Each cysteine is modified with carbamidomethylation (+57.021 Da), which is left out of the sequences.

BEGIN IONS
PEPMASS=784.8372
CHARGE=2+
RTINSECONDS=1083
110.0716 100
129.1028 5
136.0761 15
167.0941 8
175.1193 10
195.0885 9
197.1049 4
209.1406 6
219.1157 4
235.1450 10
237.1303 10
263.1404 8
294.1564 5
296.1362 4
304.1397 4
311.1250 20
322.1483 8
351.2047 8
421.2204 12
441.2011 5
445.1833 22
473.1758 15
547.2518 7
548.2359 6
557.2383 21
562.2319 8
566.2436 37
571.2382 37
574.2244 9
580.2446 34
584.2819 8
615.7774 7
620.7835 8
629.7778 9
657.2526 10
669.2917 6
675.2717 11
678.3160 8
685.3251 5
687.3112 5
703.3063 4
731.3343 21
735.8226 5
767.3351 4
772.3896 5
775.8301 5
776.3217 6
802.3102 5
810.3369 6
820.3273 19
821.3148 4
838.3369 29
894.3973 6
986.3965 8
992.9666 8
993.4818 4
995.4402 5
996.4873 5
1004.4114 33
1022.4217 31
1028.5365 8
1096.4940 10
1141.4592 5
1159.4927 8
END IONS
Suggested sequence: YDGHTTYPSHVYE
Probability correct: 99%
Mods: none; Calculated monoisotopic mass: 1567.6579 Da; Share of listed intensity explained: 70%; Protein: Flavin reductase (NADPH) (BLVRB, P52556); Position in protein: 194-206; Neutral mass: 1567.660 Da; Residues the ladder does not order: D2-H4, P8-S9, Y12-E13
Marked peaks:
110.07  Imm-H
136.08  Imm-Y
167.09  GH-CO internal
195.09  GH internal
235.15  VY-CO internal
263.14  VY internal
296.14  GHT internal
304.14  PSH-H2O internal
311.13  y2
322.15  PSH internal
421.22  PSHV internal
445.18  a4
473.18  b4
547.25  y4
571.24  b10-H2O++
574.22  b5
580.24  b10++
584.28  PSHVY internal
629.78  b11++
675.27  b6
703.31  y12++
731.33  y6
775.83  precursor-H2O++
776.32  precursor-NH3++
810.34  a7
820.33  b7-H2O
838.34  b7
894.40  y7
995.44  y8
1004.41  b9-H2O
1022.42  b9
1096.49  y9
1141.46  b10-H2O
1159.49  b10

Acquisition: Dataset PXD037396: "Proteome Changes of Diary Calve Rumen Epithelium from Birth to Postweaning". The sample was prepared from Bos taurus. The sample: strain: Holstein; material: rumen epithelium. The proteins underwent trypsin digestion. Fragmentation: HCD; instrument: Q Exactive HF.